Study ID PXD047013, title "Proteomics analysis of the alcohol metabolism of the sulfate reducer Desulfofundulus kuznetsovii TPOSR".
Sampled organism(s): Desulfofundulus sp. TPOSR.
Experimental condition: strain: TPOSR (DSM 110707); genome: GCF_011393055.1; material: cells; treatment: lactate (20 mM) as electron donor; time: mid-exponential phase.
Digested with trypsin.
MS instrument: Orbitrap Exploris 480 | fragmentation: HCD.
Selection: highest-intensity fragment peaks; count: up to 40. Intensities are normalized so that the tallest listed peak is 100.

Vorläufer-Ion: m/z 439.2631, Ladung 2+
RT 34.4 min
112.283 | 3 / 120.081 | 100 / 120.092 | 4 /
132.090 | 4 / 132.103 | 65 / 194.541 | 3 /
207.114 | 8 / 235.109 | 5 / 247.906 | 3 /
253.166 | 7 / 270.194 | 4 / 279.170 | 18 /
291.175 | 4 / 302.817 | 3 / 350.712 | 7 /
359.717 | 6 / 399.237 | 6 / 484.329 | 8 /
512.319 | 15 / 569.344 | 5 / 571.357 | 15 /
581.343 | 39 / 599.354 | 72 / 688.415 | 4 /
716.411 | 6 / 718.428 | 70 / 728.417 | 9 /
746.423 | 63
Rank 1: LRELSFL
Confidence: 0.98
Other possibilities: nothing close
Molecular formula: C41H68N10O11
Monoisotopic mass: 876.5069 Da
Explained intensity: 92%
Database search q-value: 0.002
Peptide ends: one end was not made by the enzyme
Interpreted peaks: y1 = 132.103, y2 = 279.170, b2 = 270.194, b3 = 399.237, b4 = 512.319, b5 = 599.354, b6 = 746.423, b2-NH3 = 253.166, b5-H2O = 581.343, b5-H2O 2+ = 291.175, b6-H2O = 728.417, a4 = 484.329, a5 = 571.357, a6 = 718.428, SF-CO internal = 207.114, SF internal = 235.109, immonium F = 120.081